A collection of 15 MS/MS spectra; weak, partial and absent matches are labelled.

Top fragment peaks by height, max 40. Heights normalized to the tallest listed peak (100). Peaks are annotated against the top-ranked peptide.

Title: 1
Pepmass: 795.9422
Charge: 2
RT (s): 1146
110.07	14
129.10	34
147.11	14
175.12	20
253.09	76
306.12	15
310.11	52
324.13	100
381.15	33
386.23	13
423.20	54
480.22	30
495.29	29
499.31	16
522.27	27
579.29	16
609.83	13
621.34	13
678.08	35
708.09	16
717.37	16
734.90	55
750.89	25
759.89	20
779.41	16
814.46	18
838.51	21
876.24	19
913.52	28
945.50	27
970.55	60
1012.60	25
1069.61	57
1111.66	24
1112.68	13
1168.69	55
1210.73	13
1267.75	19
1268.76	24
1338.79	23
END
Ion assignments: nothing assigned
Match: unknown
Measured neutral mass: 1589.870 Da

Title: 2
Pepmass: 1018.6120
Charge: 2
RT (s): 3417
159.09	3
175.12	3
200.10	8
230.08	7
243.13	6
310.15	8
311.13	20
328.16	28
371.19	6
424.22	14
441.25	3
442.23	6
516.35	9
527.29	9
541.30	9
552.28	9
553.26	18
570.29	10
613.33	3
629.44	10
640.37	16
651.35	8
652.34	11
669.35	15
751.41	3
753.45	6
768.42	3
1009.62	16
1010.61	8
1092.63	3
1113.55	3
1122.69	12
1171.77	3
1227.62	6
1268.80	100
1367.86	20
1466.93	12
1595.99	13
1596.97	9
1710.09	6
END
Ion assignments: 200.10 b2, 243.13 internal IE, 310.15 b3-H2O, 311.13 b3-NH3, 328.16 b3, 371.19 internal QIE, 424.22 b4-NH3, 441.25 b4, 442.23 internal AQIE, 516.35 y4, 527.29 internal PSASAL, 552.28 b5-H2O, 553.26 b5-NH3, 570.29 b5, 629.44 y5, 651.35 b6-H2O, 652.34 b6-NH3, 669.35 b6, 768.42 b7, 1268.80 y12, 1367.86 y13, 1466.93 y14
Match: QAQIEVVPSASALIIK[+57.0215]ALK
Assignment confidence: 35%
Measured neutral mass: 2035.209 Da

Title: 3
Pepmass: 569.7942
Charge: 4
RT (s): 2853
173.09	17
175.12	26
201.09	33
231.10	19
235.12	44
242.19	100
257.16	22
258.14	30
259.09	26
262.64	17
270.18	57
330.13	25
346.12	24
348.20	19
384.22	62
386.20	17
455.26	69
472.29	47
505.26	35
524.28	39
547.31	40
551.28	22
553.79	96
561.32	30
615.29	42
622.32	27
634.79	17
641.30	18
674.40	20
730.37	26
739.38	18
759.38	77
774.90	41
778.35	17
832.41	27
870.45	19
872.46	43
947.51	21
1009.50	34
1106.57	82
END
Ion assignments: 173.09 internal AE-CO, 201.09 internal AE, 231.10 internal EE-CO, 235.12 internal PH, 242.19 a2, 257.16 y2-H2O, 258.14 y2-NH3, 259.09 internal EE, 270.18 b2, 330.13 internal AEE, 346.12 internal NAC[+57.0215], 348.20 internal LPH, 384.22 b3, 386.20 y3-H2O, 455.26 b4, 505.26 y8++, 551.28 y4, 553.79 y9++, 615.29 b5, 622.32 y5, 730.37 y12-H2O++, 739.38 y12++, 759.38 y6, 774.90 y13++, 872.46 y7, 1009.50 y8, 1106.57 y9
Match: [+57.0215]-LVNAC[+57.0215]LAEELPHIHAFEQK
Assignment confidence: 75%
Measured neutral mass: 2275.148 Da

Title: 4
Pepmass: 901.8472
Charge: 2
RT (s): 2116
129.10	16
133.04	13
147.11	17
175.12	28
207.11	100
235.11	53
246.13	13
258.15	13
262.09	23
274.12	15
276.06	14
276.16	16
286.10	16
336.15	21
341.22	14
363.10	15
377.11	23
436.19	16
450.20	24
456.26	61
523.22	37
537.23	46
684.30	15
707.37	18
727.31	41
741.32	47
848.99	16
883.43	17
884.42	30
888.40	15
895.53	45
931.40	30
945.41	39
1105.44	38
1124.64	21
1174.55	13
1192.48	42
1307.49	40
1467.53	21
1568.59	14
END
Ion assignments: 129.10 y1-H2O, 133.04 imm C(cam), 147.11 y1, 207.11 a2, 235.11 b2, 258.15 y2-H2O, 262.09 internal TC[+57.0215], 276.06 internal C[+57.0215]D, 276.16 y2, 336.15 b3, 363.10 internal C[+57.0215]DS, 377.11 internal TC[+57.0215]D, 436.19 y7-NH3++, 450.20 y3, 537.23 y4, 684.30 y5, 741.32 y6, 888.40 y7, 945.41 y8, 1105.44 y9, 1192.48 y10, 1307.49 y11, 1467.53 y12, 1568.59 y13
Match: SFTC[+57.0215]DSC[+57.0215]GFGFSC[+71.0371]EK
Assignment confidence: 90%
Modifications: carbamidomethylation on C4, carbamidomethylation on C7 and propionamide on C13 | Protein match: Zinc finger and BTB domain-containing protein 1 (ZBTB1, Q9Y2K1) | Protein positions: 215-229 | Measured neutral mass: 1801.680 Da

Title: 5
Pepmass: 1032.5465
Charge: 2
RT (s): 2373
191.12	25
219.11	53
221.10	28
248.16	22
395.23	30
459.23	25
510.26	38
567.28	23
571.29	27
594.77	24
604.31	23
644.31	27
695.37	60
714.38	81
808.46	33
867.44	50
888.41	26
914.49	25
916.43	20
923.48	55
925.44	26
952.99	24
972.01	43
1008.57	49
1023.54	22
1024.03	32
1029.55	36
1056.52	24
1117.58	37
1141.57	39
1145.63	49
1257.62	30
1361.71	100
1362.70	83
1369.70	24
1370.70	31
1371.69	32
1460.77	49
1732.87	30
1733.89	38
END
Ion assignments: 191.12 a2, 219.11 b2, 248.16 y2, 395.23 y3, 510.26 y4, 604.31 b6, 695.37 y5, 808.46 y6, 914.49 y16-H2O++, 923.48 y16++, 1008.57 y8, 1023.54 parent-H2O++, 1024.03 parent-NH3++, 1056.52 b10, 1145.63 y9, 1361.71 y11, 1369.70 b13, 1370.70 b13 isotope, 1460.77 y12, 1732.87 y15, 1733.89 y15 isotope
Match: FAIGSQVSEHSIIK[+57.0215]DFTK
Assignment confidence: 50%
Other candidates: FAIGSQVSEHSIIKD[+57.0215]FTK (prob. 20%)
Measured neutral mass: 2063.078 Da

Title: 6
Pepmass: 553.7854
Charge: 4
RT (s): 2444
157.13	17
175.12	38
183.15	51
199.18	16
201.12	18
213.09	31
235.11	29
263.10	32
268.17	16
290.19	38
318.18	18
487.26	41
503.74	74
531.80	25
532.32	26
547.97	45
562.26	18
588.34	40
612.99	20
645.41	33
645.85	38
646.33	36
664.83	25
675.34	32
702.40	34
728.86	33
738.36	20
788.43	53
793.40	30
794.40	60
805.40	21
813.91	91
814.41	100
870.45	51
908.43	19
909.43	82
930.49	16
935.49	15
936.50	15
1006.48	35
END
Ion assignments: nothing assigned
Match: no peptide assigned
Measured neutral mass: 2211.112 Da

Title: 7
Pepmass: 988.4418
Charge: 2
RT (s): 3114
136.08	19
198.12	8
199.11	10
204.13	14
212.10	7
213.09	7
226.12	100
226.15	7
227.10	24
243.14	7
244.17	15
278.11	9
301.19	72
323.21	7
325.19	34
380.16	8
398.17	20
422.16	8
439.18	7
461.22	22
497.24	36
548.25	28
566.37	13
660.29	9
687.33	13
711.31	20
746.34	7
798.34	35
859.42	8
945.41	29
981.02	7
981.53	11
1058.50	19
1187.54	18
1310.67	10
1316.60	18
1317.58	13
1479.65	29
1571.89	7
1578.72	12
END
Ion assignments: nothing assigned
Match: unassigned
Measured neutral mass: 1974.869 Da

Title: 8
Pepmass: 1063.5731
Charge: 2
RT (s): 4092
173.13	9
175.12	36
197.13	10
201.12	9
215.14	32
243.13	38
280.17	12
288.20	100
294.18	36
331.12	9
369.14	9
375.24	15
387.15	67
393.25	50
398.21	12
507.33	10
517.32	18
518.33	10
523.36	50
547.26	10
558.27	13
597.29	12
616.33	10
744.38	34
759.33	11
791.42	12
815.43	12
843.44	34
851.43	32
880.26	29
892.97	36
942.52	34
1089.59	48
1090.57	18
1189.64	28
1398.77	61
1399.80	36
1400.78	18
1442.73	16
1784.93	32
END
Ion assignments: 215.14 a2, 243.13 b2, 387.15 internal PSSD, 398.21 y3, 597.29 internal PSSDPI, 616.33 y5, 744.38 y7, 843.44 y8, 892.97 y17++, 942.52 y9, 1089.59 y10, 1398.77 y13, 1784.93 y17
Match: ELVPSSDPIVFVVGAFAH[+57.0215]GK
Assignment confidence: 35%
Measured neutral mass: 2125.132 Da

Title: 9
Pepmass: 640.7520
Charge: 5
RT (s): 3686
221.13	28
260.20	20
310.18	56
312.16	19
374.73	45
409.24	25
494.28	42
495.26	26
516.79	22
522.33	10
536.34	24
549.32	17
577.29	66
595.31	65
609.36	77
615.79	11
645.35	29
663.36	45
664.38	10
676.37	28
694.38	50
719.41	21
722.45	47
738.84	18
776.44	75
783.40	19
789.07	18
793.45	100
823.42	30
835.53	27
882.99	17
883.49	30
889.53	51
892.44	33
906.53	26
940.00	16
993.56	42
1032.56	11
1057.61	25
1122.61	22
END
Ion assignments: 310.18 y2, 409.24 y3, 522.33 y4, 549.32 b5, 609.36 y5, 645.35 b6-H2O, 663.36 b6, 722.45 y6, 776.44 b7, 789.07 b22+++, 835.53 y7, 889.53 b8
Match: [+57.0215]-AGLLHNILPSQSTDLHHSVGTELLSLVYK
Assignment confidence: 35%
Measured neutral mass: 3198.724 Da

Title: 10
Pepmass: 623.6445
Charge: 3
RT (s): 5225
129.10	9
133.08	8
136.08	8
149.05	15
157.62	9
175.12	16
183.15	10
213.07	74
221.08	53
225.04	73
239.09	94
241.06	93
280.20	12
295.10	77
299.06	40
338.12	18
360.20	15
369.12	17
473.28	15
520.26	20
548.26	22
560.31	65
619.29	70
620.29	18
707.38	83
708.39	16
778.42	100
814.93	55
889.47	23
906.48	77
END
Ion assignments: 175.12 y1, 213.07 a2, 241.06 b2, 338.12 b3, 360.20 y3, 473.28 y4, 520.26 a5, 548.26 b5, 560.31 y5, 619.29 b6, 707.38 y6, 778.42 y7, 814.93 y15++, 906.48 y8
Match: C[+39.9949]PPPLAC[+57.0215]ALQAFSLGQR
Assignment confidence: 75%
Measured neutral mass: 1867.912 Da

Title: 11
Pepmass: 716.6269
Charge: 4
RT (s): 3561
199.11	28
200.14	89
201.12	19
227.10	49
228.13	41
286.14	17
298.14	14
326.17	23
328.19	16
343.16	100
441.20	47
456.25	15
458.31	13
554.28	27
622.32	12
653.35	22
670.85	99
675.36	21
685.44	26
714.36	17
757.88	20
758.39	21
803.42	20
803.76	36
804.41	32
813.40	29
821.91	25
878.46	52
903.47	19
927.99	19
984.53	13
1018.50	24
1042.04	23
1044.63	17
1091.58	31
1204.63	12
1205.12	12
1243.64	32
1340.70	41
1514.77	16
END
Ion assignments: 199.11 internal PE-CO, 200.14 a2, 227.10 internal PE, 228.13 b2, 326.17 internal DIP, 328.19 internal VDL, 343.16 b3, 441.20 internal PEVD, 456.25 b4, 554.28 internal PEVDL, 622.32 y10++, 653.35 internal PEVDLV, 670.85 y11++, 675.36 y5, 714.36 y12++, 757.88 y13++, 758.39 y13++ isotope, 803.42 y21+++, 803.76 y21+++ isotope, 804.41 y6, 813.40 y14-NH3++, 821.91 y14++, 878.46 y15++, 903.47 y7, 927.99 y16++, 984.53 y17++, 1018.50 y8, 1042.04 y18++, 1091.58 y19++, 1204.63 y21++, 1243.64 y10, 1340.70 y11, 1514.77 y13
Match: [+57.0215]-GLDIPEVDLVIQSSPPKDVESYIHR
Assignment confidence: 60%
Measured neutral mass: 2862.478 Da

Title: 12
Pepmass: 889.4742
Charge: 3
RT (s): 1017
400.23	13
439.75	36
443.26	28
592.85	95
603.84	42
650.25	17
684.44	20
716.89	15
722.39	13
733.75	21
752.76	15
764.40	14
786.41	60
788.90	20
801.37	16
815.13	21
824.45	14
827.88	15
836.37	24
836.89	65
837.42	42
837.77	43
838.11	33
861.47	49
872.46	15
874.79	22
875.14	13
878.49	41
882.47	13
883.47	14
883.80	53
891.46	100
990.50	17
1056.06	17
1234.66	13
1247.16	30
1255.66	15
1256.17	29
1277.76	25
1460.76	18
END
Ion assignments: 400.23 y3, 439.75 y7++, 603.84 y10++, 716.89 y12++, 764.40 y6-NH3, 824.45 y14++, 861.47 y7-NH3, 872.46 b8-H2O, 878.49 y7, 883.47 parent-H2O+++, 883.80 parent-NH3+++, 1056.06 b19++, 1234.66 b11, 1247.16 y22-NH3++, 1255.66 y22++, 1256.17 y22++ isotope, 1460.76 b13
Match: [+57.0215]-VPASQPRPESKPESQIPPQRPQR
Assignment confidence: 35%
Measured neutral mass: 2665.401 Da

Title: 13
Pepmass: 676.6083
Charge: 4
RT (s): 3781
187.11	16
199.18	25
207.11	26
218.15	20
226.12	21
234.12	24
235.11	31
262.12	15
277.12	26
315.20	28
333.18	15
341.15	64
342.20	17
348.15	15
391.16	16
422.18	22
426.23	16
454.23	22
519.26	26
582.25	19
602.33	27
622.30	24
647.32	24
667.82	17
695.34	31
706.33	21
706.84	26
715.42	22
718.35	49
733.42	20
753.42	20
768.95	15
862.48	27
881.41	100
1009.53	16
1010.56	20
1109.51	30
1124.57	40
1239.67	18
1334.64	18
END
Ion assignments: 218.15 y2, 234.12 a2, 262.12 b2, 315.20 y3, 391.16 b3, 733.42 y13++, 768.95 y14++, 1239.67 y11
Match: NFEFEPLSTTALILEDRPSNLPAK selected as M+1
Assignment confidence: 90%
Modifications: none | Protein match: TBC1 domain family member 12 (TBC1D12, O60347) | Protein positions: 386-409 | Measured neutral mass: 2702.404 Da (M+1 peak)

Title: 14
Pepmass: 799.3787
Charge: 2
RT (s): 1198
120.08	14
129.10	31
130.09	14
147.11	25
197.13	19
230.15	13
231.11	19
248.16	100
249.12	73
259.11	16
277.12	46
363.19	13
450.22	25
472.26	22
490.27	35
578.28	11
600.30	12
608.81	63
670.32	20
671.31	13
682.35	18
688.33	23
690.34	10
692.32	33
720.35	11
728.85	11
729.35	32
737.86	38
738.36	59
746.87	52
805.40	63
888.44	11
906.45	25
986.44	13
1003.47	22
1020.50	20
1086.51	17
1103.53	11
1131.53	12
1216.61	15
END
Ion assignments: 120.08 imm F, 129.10 y1-H2O, 130.09 y1-NH3, 147.11 y1, 230.15 y2-H2O, 248.16 y2, 249.12 a2, 259.11 b2-H2O, 277.12 b2, 363.19 y3, 450.22 y4, 578.28 y5, 805.40 y7
Match: EFLM[+57.0215]NTLNQSDTK
Assignment confidence: 75%
Measured neutral mass: 1596.743 Da

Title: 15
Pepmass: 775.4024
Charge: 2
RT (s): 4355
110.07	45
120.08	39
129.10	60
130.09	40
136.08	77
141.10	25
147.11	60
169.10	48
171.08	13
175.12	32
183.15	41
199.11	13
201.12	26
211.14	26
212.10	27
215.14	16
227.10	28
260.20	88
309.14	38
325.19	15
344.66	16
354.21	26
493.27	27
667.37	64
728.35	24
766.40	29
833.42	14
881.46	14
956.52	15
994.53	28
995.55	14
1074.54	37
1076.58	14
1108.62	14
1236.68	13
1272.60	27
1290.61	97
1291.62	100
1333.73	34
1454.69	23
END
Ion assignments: 129.10 y1-H2O, 130.09 y1-NH3, 147.11 y1, 260.20 y2, 667.37 y11++, 766.40 parent-H2O++, 881.46 y7, 994.53 y8, 1236.68 y10, 1272.60 b11-H2O, 1290.61 b11, 1291.62 b11 isotope, 1333.73 y11
Match: ESPELLELIEDLK, carrying a sodium ion in place of a proton (+21.982 Da) at an undetermined site
Assignment confidence: 90%
Protein match: Something about silencing protein 10 (UTP3, Q9NQZ2) | Protein positions: 222-234 | Measured neutral mass: 1548.790 Da

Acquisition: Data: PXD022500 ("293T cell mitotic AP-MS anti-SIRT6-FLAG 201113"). The sample was obtained from Homo sapiens. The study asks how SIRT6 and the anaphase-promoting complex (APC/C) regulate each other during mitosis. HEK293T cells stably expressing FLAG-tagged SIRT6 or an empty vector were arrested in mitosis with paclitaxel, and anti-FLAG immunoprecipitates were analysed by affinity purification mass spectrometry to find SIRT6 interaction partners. Experimental condition: strain: HEK293T; material: cells; treatment: paclitaxel (mitotic arrest); time: mitosis; medium: DMEM with 10% fetal bovine serum; extract: anti-FLAG immunoprecipitation, in-gel digest. The digesting enzyme was trypsin. Which instrument and fragmentation? Q Exactive HF and HCD.